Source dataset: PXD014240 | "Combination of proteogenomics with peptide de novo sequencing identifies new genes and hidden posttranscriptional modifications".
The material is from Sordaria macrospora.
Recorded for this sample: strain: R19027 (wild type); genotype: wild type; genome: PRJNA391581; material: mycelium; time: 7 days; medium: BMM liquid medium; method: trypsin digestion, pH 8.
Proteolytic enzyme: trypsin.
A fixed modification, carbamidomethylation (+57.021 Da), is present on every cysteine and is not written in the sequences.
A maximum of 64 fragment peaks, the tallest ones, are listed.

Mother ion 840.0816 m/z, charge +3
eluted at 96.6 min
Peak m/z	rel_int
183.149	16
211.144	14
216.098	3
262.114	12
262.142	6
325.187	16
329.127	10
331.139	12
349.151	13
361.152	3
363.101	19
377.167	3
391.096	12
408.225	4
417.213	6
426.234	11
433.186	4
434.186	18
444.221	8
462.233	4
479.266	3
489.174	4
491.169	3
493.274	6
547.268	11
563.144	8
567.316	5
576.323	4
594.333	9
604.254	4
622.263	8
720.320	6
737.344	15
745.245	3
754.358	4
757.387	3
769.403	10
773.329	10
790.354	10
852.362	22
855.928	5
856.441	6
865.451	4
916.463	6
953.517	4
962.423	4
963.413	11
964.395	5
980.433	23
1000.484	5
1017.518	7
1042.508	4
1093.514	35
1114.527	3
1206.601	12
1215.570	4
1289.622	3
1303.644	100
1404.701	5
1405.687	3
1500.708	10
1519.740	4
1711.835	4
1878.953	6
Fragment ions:
262.142 → y2
377.167 → y3
434.186 → y4
547.268 → y5
737.344 → y6
852.362 → y7
980.433 → y8
1093.514 → y9
1206.601 → y10
1303.644 → y11
1404.701 → y12
262.114 → b2
349.151 → b3
462.233 → b4
622.263 → b5
790.354 → b7
1000.484 → b9
1114.527 → b10
1215.570 → b11
720.320 → y6-NH3
962.423 → y8-H2O
963.413 → y8-NH3
1500.708 → y13-H2O
1711.835 → y15-NH3
855.928 → y15-H2O 2+
856.441 → y15-NH3 2+
1878.953 → y17-H2O
331.139 → b3-H2O
444.221 → b4-H2O
604.254 → b5-H2O
773.329 → b7-NH3
183.149 → PL-CO internal
211.144 → PL internal
216.098 → NT internal
325.187 → PLN internal
329.127 → CPA internal
361.152 → SLC internal
426.234 → PLNT internal
493.274 → PAPLN internal
567.316 → PLLQD internal
757.387 → PLLQDW(kyn) internal
Ranked matches:
- FNSLCPAPLNTPLLQDW(kyn)LGDDK (0.90)
Monoisotopic mass: 2517.2210 Da
Intensity explained: 78%
Protein: Uncharacterized protein (SMACR_05988, A0A8S8ZXA1)
Taxon: Sordaria macrospora
Neutral mass: 2517.223 Da
Residues the ladder does not order: F1-N2, P6-A7, P8-L9, D21-K22